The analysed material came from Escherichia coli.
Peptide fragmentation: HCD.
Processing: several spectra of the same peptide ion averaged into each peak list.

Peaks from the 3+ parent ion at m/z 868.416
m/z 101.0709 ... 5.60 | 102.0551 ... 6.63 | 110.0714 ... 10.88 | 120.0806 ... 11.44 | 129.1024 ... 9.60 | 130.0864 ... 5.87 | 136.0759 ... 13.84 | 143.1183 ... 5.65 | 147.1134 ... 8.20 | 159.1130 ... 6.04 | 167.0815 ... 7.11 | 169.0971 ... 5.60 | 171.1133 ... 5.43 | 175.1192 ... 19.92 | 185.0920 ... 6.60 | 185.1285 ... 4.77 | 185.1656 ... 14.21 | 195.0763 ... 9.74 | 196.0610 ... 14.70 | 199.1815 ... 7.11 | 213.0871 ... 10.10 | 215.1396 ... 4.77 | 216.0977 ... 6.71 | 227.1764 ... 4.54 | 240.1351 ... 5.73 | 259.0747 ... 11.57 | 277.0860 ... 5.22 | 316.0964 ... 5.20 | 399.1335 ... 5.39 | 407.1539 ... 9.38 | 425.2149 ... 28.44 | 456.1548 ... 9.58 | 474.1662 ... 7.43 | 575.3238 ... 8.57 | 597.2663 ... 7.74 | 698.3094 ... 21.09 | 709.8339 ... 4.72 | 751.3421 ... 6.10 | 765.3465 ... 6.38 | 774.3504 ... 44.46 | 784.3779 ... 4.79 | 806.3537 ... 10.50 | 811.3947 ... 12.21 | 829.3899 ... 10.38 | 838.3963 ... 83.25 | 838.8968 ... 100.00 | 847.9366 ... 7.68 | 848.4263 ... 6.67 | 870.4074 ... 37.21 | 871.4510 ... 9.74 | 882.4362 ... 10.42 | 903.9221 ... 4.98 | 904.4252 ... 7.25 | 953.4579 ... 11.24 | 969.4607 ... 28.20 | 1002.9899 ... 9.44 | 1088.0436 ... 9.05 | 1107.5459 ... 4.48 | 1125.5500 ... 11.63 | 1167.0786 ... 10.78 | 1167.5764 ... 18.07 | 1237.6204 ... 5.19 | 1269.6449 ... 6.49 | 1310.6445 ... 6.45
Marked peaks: 425.2149 = y3, 969.4607 = y9, 698.3094 = y6, 175.1192 = y1, 136.0759 = immonium Y, 811.3947 = y7, 1125.5500 = y11, 259.0747 = b2-H2O, 882.4362 = y8, 213.0871 = b2-CH4SO, 597.2663 = y5, 474.1662 = b5-H2O, 904.4252 = b9, 216.0977 = internal-GTG, 102.0551 = a1, 1310.6445 = y13, 101.0709 = immonium Q, 277.0860 = b2, 316.0964 = b3-H2O, 1237.6204 = y24^2, 1107.5459 = y11-H2O
Top candidate: EM[Oxidation]GTGLVVTELM[Oxidation]GQGVSAITGDYSR (confident)
Modifications: oxidation on M2 and oxidation on M12
Share of listed intensity explained: 29%
Cleavages seen: 12 of 24
Protein match: Metalloprotease PmbA (pmbA, P0AFK0)
Residues: 366-390
Order taken from the database: G3-T9, E10-M12, G13-Q14, G15-V16, G21-D22, Y23-S24